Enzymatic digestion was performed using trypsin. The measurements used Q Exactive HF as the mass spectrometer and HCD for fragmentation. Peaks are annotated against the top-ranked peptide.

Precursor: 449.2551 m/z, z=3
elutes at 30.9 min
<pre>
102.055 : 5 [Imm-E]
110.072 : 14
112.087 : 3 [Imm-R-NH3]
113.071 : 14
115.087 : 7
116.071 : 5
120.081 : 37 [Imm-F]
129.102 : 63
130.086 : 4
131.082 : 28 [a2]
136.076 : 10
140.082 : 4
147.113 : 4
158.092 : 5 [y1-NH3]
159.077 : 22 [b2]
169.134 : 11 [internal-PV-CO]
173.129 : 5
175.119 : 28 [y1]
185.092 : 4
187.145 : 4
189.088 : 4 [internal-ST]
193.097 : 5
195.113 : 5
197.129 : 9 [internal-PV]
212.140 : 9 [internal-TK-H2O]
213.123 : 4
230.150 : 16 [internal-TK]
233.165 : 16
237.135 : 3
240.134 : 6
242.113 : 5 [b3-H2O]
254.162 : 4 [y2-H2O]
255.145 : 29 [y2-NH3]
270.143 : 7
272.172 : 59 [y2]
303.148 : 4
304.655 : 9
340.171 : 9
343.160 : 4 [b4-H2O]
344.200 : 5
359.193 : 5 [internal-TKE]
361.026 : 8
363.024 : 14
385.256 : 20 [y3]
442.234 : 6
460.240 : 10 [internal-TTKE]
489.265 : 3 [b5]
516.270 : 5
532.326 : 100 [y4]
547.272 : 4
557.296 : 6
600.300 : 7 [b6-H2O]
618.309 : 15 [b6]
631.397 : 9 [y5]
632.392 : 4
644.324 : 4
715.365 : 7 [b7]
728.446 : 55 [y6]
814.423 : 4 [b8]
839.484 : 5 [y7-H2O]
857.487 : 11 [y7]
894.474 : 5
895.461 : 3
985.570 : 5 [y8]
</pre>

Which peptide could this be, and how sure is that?
ASTTKEPVFIPR
Certainty: 0.99

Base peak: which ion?
The peak at m/z 532.326 belongs to y4, i.e. the last 4 residues (FIPR), charge 1+.

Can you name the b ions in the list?
b2, b5, b6, b7 and b8.